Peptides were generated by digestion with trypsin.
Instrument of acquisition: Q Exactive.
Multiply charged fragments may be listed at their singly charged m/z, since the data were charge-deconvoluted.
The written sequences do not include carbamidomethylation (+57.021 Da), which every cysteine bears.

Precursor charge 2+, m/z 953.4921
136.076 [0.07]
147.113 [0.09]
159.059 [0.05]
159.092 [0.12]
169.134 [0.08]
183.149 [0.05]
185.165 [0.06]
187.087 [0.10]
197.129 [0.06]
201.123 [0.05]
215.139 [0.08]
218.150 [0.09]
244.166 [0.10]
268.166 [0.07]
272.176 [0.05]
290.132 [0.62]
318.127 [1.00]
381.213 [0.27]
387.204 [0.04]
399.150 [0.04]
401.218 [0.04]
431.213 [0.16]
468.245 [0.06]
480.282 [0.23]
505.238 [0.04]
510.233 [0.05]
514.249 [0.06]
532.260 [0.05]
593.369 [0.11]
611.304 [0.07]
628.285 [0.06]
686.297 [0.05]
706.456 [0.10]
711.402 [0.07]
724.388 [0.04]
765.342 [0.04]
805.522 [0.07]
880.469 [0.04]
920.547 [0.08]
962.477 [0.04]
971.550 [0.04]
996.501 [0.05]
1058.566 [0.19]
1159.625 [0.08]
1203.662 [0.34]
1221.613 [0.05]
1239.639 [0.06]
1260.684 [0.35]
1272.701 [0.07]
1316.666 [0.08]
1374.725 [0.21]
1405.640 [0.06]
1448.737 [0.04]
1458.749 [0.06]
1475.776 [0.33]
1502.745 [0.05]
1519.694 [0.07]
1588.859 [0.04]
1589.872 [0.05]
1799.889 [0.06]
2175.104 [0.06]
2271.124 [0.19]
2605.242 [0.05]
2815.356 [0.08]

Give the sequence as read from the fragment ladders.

The precursor is at m/z 953.4921, its charge is 2+, and its neutral mass is 1904.970 Da.

y series, reading in from the C-terminus, initial value water plus a proton (19.018):
y1 147.113: +128.095 = K
y2 218.150: +71.037 = A
y3 381.213: +163.063 = Y
y4 480.282: +99.069 = V
y5 593.369: +113.087 = L/I
y6 706.456: +113.087 = L/I
y7 805.522: +99.066 = V
y8 920.547: +115.025 = D
y(n) 1203.662: +283.115 = a gap that fits P + W (order open)
y(n) 1260.684: +57.022 = G
y(n) 1374.725: +114.041 = N
y(n) 1475.776: +101.051 = T
y(n) 1588.859: +113.083 = L/I
Gap between the last y ion and the whole peptide (MH+): 317.12 = a gap that fits M + W (order open)

b ladder as read from the N-terminus, with a proton (1.007) as the base:
b2 318.127: +317.120 = a gap that fits M + W (order open)
b3 431.213: +113.086 = L/I
b4 532.260: +101.047 = T

The steps fix [317.120]LTNG[283.115]DVLLVYAK, where a mass stands for residues that they leave open. Read L as L or I.

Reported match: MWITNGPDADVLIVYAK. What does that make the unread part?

MW accounts for the 317.120 gap (calc. 317.120).
PDA accounts for the 283.115 gap (calc. 283.117).
Its calculated mass is 1904.971 Da, and the precursor gives 1904.970.

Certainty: 0.99
Assigned peaks: 136.076 is Imm-Y; 147.113 is y1; 159.092 is Imm-W; 197.129 is internal IT-H2O; 201.123 is y2-NH3; 215.139 is internal IT; 218.150 is y2; 290.132 is a2; 318.127 is b2; 381.213 is y3; 399.150 is internal PDAD; 401.218 is internal WIT; 431.213 is b3; 480.282 is y4; 514.249 is b4-H2O; 532.260 is b4; 593.369 is y5; 611.304 is internal PDADVL; 686.297 is b6-NH3; 706.456 is y6; 805.522 is y7; 920.547 is y8; 1203.662 is y11; 1260.684 is y12; 1374.725 is y13; 1458.749 is y14-NH3; 1475.776 is y14; 1588.859 is y15; 1589.872 is y15 13C